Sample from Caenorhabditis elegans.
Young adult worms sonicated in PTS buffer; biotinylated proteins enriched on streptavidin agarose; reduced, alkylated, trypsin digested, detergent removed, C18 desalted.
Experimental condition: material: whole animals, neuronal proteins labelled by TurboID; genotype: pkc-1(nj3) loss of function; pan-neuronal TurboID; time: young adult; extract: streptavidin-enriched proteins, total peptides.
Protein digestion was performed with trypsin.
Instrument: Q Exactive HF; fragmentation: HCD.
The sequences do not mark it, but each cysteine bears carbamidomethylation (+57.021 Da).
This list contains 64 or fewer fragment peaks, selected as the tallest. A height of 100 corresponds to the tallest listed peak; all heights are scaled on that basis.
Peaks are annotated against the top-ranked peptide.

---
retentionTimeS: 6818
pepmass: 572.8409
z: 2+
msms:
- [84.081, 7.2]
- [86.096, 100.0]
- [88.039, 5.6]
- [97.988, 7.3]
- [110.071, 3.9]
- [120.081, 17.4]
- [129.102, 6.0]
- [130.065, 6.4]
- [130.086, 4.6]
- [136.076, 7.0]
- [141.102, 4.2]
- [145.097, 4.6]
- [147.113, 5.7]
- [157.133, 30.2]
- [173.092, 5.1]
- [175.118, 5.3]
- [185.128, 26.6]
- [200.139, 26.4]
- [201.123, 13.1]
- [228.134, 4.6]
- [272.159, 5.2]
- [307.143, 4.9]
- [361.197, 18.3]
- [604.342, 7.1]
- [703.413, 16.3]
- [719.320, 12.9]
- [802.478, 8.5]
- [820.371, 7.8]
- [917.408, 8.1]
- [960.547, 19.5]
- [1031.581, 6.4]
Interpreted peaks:
84.081  imm. K-NH3
86.096  imm. L/I
129.102  y1-H2O
130.086  y1-NH3
147.113  y1
157.133  a2
185.128  b2
272.159  b3
604.342  y5
703.413  y6
802.478  y7
960.547  y9
1031.581  y10
Candidates, best first:
1. IASAVVASWLK (99%)
Formula: C54H89N13O14
Mass error: +1.8 ppm
Share of listed intensity explained: 60%
Backbone bonds with an ion: 7 of 10
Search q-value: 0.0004
From protein: Proteasome activator complex subunit 4 (C14C10.5, Q17971)
Residues: 1253-1263
Precursor neutral mass: 1143.667 Da
Residues whose order the peaks leave open: A7-L10